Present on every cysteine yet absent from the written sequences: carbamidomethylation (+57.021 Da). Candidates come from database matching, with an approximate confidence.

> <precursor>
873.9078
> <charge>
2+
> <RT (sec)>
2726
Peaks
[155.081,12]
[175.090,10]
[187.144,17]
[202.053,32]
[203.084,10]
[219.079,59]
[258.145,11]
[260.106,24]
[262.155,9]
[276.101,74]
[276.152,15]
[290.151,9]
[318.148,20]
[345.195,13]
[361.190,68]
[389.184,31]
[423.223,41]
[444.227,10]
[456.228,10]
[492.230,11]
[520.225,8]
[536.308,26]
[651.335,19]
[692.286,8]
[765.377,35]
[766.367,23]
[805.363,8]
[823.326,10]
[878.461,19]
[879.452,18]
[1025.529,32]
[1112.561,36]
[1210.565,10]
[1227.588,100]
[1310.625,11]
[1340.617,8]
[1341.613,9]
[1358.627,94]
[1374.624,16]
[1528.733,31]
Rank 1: AM(+15.99)GIMN(+0.98)SFINDIFEK
Match confidence: 0.99
Other candidates: -
Modifications: oxidation on M2 and deamidation on N6
Bonds covered: 12 of 14
Observed mass: 1745.801 Da
Residues the ladder does not order: A1-M2, E14-K15
Assignments: b_2-CH4SO+ = 155.081; b_2+ = 219.079; y_2-H2O+ = 258.145; b_3+ = 276.101; y_2+ = 276.152; internal M(+15.99)GI = 318.148; a_4+ = 361.190; b_4+ = 389.184; y_3+ = 423.223; b_5-CH4SO+ = 456.228; a_5+ = 492.230; b_5+ = 520.225; y_4+ = 536.308; y_5+ = 651.335; y_6+ = 765.377; y_7+ = 878.461; y_8+ = 1025.529; y_9+ = 1112.561; y_10-NH3+ = 1210.565; y_10+ = 1227.588; y_11-H2O+ = 1340.617; y_11-NH3+ = 1341.613; y_11+ = 1358.627; y_13+ = 1528.733

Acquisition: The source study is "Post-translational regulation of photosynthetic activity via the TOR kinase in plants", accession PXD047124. Species sampled: Nicotiana benthamiana. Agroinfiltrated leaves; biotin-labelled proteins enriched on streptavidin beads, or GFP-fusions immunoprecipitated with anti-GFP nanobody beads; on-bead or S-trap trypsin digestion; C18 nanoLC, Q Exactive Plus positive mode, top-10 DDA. Recorded for this sample: material: leaf. The proteins were cleaved with trypsin. MS/MS fragmentation: HCD.